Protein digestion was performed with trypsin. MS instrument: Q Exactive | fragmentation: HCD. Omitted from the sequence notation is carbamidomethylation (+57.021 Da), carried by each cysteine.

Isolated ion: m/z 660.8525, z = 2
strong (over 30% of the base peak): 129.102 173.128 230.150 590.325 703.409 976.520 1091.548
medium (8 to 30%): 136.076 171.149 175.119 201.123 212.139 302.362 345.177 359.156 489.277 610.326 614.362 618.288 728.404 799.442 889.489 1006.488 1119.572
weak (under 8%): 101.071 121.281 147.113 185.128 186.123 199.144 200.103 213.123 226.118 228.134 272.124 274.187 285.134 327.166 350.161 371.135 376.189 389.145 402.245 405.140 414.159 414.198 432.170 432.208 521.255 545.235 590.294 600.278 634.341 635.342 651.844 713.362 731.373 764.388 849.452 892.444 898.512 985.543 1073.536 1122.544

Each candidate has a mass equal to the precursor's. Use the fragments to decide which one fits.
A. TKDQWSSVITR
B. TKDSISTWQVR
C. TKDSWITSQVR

The answer is C. In terms of matched b and y ions, the counts are 6 for A, 10 for B and 15 for C.

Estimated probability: 99%
Ion assignments:
1091.548: y9
590.325: y5
976.520: y8
703.409: y6
230.150: b2
889.489: y7
345.177: b3
175.119: y1
489.277: y4
618.288: b5
610.326: y10++
212.139: b2-H2O
327.166: b3-H2O
731.373: b6
651.844: parent-H2O++
432.208: b4
389.145: int DSW
590.294: a5
371.135: int DSW-H2O
600.278: b5-H2O
228.134: int QV
101.071: immonium Q
713.362: b6-H2O
402.245: y3
414.198: b4-H2O
1073.536: y9-H2O
213.123: b2-NH3
274.187: y2